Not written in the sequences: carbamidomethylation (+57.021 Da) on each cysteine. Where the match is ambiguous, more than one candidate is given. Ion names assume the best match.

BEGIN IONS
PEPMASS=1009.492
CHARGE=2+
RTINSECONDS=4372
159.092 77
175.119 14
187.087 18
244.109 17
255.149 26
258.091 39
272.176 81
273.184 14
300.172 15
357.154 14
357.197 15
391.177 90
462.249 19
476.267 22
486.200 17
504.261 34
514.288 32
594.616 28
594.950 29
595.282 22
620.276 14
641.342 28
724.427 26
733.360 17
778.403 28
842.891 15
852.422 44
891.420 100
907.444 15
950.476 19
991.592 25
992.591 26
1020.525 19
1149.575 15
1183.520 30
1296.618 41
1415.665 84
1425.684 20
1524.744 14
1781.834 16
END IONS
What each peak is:
852.422 y8
1415.665 y13
907.444 y16^2
391.177 b3
504.261 b4
187.087 b2-H2O
476.267 a4
620.276 int(PADAQH)
159.092 immonium W
Top hit: FGWIVPAYTMPADAQHIT (confidence 80%)
Measured neutral mass: 2016.969 Da

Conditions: Apoplastic fluid or o-chlorophenol-extracted culture medium proteins (or gel pieces) reduced with TCEP, alkylated, Lys-C/trypsin digested, C18 desalted; flagellin digests extracted without trypsin. Nano-LC C18, Q Exactive DDA, HCD top10. Conditions of this sample: organism: Arabidopsis thaliana; strain: Columbia; material: leaf apoplastic fluid; genotype: wild type; extract: Lys-C/trypsin digest. Proteins were digested with trypsin. Acquisition: HCD on Q Exactive.